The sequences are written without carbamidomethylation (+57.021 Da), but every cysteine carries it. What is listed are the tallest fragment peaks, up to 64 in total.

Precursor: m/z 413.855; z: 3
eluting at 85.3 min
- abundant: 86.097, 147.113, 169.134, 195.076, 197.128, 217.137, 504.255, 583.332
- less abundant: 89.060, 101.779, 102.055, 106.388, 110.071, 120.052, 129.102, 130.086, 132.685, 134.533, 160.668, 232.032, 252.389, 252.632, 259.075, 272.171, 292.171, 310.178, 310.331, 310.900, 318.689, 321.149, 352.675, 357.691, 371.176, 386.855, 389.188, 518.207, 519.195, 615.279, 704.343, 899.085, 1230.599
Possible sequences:
* QM(ox)LM(ox)AEGHYK (prob. 0.99)
PTMs: oxidation on M2 and oxidation on M4 | Theoretical neutral mass: 1238.5424 Da | Share of listed intensity explained: 41% | Cleavages seen: 5 of 9 | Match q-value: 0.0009 | Observed mass: 1238.543 Da
Fragment matches: 147.11 -> y1 | 310.18 -> y2 | 504.26 -> y4 | 252.63 -> y4^2 | 704.34 -> y6 | 352.68 -> y6^2 | 389.19 -> b3 | 129.10 -> y1-H2O | 130.09 -> y1-NH3 | 615.28 -> y5-H2O | 259.08 -> b2-NH3 | 371.18 -> b3-H2O | 518.21 -> b4-H2O | 519.20 -> b4-NH3 | 86.10 -> immonium L/I | 102.06 -> immonium E | 110.07 -> immonium H

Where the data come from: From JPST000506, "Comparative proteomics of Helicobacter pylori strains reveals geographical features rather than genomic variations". Cleaved with trypsin.